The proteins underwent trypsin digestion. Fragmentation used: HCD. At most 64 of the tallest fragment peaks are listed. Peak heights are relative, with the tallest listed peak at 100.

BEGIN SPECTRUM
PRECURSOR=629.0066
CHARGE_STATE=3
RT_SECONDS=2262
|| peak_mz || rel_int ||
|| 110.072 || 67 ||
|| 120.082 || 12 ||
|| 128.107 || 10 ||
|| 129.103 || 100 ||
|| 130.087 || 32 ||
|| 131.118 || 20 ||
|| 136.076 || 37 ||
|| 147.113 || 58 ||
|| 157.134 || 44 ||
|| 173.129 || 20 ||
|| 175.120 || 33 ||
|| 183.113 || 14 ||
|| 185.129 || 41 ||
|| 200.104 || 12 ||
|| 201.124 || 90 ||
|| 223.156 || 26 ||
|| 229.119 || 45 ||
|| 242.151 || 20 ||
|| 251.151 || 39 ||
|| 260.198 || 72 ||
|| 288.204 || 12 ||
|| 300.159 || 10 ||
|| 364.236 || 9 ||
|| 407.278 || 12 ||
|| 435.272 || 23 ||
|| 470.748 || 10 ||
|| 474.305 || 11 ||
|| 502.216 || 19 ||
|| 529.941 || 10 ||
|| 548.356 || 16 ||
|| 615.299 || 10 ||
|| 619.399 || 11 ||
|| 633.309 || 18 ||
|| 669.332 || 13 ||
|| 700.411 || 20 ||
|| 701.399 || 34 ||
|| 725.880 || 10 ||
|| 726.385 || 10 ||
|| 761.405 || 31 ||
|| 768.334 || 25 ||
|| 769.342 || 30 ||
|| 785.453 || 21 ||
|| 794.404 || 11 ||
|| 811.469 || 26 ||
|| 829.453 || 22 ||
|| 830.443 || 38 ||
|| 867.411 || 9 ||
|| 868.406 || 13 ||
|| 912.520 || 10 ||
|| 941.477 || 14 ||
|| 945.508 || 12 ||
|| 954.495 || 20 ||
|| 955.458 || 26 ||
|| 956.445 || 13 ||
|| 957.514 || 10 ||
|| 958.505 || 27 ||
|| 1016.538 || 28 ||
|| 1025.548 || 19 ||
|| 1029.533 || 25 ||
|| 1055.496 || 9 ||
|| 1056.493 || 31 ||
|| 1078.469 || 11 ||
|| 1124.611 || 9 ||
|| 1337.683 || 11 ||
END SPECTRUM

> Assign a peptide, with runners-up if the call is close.
ALLHLAGYDAVKEEDLK
Estimated confidence: 0.99
Competing matches: none close

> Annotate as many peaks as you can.
147.113 [y1], 260.198 [y2], 633.309 [y5], 761.405 [y6], 669.332 [y12 2+], 725.880 [y13 2+], 794.404 [y14 2+], 529.941 [y14 3+], 185.129 [b2], 435.272 [b4], 548.356 [b5], 619.399 [b6], 954.495 [b9], 1025.548 [b10], 1124.611 [b11], 129.103 [y1-H2O], 130.087 [y1-NH3], 615.299 [y5-H2O], 157.134 [a2], 407.278 [a4], 242.151 [internal LAG], 364.236 [internal LLH], 502.216 [internal KEED], 110.072 [immonium H], 136.076 [immonium Y], 726.385 [y13 2+ M+1]